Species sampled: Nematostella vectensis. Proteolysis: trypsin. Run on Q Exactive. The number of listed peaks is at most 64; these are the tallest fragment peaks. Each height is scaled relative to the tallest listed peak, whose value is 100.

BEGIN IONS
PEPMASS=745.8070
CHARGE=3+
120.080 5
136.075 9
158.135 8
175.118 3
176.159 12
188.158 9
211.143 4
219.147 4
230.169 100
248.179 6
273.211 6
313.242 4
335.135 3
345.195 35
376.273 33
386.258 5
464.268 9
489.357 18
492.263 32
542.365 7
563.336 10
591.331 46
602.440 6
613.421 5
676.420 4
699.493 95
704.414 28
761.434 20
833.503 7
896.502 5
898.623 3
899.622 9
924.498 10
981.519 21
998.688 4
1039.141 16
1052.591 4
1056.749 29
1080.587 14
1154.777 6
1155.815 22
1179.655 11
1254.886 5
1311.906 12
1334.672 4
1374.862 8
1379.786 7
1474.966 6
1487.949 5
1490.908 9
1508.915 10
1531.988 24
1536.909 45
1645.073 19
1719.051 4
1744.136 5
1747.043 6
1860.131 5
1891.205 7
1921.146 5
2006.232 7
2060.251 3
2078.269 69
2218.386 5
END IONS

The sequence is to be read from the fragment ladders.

A neutral mass of 2234.399 Da follows from the precursor at m/z 745.8070 with charge 3+.

The y series goes from the C-terminus, and its starting value is water plus a proton (19.018):
y1 376.273: +357.255 = K(+229.16)
y2 489.357: +113.084 = L/I
y3 602.440: +113.083 = L/I
y4 699.493: +97.053 = P
y5 1056.749: +357.256 = K(+229.16)
y6 1155.815: +99.066 = V
y7 1254.886: +99.071 = V
y8 1311.906: +57.020 = G
y9 1474.966: +163.060 = Y
y10 1531.988: +57.022 = G
y11 1645.073: +113.085 = L/I
y12 1744.136: +99.063 = V
y13 1891.205: +147.069 = F
Step from the last y ion to MH+: 344.20 = D with the terminal +229.16

With a proton (1.007) as the starting point, the b ladder from the N-terminus reads:
b1 345.195: +344.188 = D with the terminal +229.16
b2 492.263: +147.068 = F
b3 591.331: +99.068 = V
b4 704.414: +113.083 = L/I
b5 761.434: +57.020 = G
b6 924.498: +163.064 = Y
b7 981.519: +57.021 = G
b8 1080.587: +99.068 = V
b9 1179.655: +99.068 = V
b10 1536.909: +357.254 = K(+229.16)
b12 1747.043: +210.134 = possibly L/I + P
b13 1860.131: +113.088 = L/I
Interval from the last b ion to the full peptide (MH+ less H2O): 357.26 = K(+229.16)

The matched sequence, [TMT6plex]-DFVIGYGVVK[TMT6plex]PLLK[TMT6plex], has a theoretical mass of 2234.401 Da. These steps cannot tell L from I.

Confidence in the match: 0.99
What each peak is: 120.080 -> imm. F | 136.075 -> imm. Y | 211.143 -> internal-PL | 230.169 -> intact tag | 345.195 -> b(1) | 376.273 -> y(1) | 464.268 -> a(2) | 489.357 -> y(2) | 492.263 -> b(2) | 563.336 -> a(3) | 591.331 -> b(3) | 602.440 -> y(3) | 613.421 -> internal-GVVK[TMT6plex] | 676.420 -> a(4) | 699.493 -> y(4) | 704.414 -> b(4) | 761.434 -> b(5) | 896.502 -> a(6) | 924.498 -> b(6) | 981.519 -> b(7) | 1052.591 -> a(8) | 1056.749 -> y(5) | 1080.587 -> b(8) | 1155.815 -> y(6) | 1179.655 -> b(9) | 1254.886 -> y(7) | 1311.906 -> y(8) | 1474.966 -> y(9) | 1508.915 -> a(10) | 1531.988 -> y(10) | 1536.909 -> b(10) | 1645.073 -> y(11) | 1719.051 -> a(12) | 1744.136 -> y(12) | 1747.043 -> b(12) | 1860.131 -> b(13) | 1891.205 -> y(13)